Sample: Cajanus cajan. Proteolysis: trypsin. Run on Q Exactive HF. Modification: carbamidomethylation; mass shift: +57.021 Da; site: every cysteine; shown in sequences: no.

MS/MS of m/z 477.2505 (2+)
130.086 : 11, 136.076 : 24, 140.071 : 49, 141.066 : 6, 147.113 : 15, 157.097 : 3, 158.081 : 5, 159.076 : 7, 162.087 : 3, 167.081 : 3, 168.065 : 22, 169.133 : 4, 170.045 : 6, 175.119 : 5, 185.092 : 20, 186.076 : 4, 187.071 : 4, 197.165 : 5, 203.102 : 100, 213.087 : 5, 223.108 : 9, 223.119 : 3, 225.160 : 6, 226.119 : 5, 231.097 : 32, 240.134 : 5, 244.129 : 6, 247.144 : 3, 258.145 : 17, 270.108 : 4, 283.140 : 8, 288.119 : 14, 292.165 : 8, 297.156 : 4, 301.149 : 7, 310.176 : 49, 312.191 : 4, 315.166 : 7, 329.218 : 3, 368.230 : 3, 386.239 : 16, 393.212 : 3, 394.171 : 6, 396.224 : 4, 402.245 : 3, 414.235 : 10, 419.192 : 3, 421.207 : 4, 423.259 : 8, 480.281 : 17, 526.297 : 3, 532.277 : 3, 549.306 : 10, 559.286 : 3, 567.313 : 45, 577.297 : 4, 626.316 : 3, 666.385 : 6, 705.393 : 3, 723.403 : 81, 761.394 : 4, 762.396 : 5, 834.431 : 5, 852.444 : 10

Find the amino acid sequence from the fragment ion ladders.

Precursor: m/z 477.2505; charge: 2+; neutral mass: 952.486 Da.

Reading from the C-terminal end, the y series starts at water plus a proton (19.018):
y1 147.113: +128.095 = K
y2 310.176: +163.063 = Y
y3 423.259: +113.083 = L/I
y4 480.281: +57.022 = G
y5 567.313: +87.032 = S
y6 666.385: +99.072 = V
y7 723.403: +57.018 = G
y8 852.444: +129.041 = E
Taking the last y ion from MH+ leaves 101.05 = T

With a proton (1.007) as the starting point, the b ladder from the N-terminus reads:
b2 231.097: +230.090 = a gap that fits E + T, or M + V (order open)
b3 288.119: +57.022 = G

The matched sequence, TEGVSGLYK, has a theoretical mass of 952.487 Da. Note that the steps do not separate L from I.

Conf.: confident
Assigned peaks: 203.102 = a(2); 723.403 = y(7); 310.176 = y(2); 567.313 = y(5); 231.097 = b(2); 136.076 = imm Y; 258.145 = SGL internal; 480.281 = y(4); 147.113 = y(1); 288.119 = b(3); 130.086 = y(1)-NH3; 852.444 = y(8); 549.306 = y(5)-H2O; 292.165 = y(2)-H2O; 423.259 = y(3); 301.149 = GVSG internal; 159.076 = EG-CO internal; 666.385 = y(6); 244.129 = GVS internal; 240.134 = SGL-H2O internal; 834.431 = y(8)-H2O; 226.119 = GVS-H2O internal; 213.087 = b(2)-H2O; 421.207 = SGLY internal; 187.071 = EG internal; 270.108 = b(3)-H2O; 157.097 = GV internal; 626.316 = b(7)-H2O; 705.393 = y(7)-H2O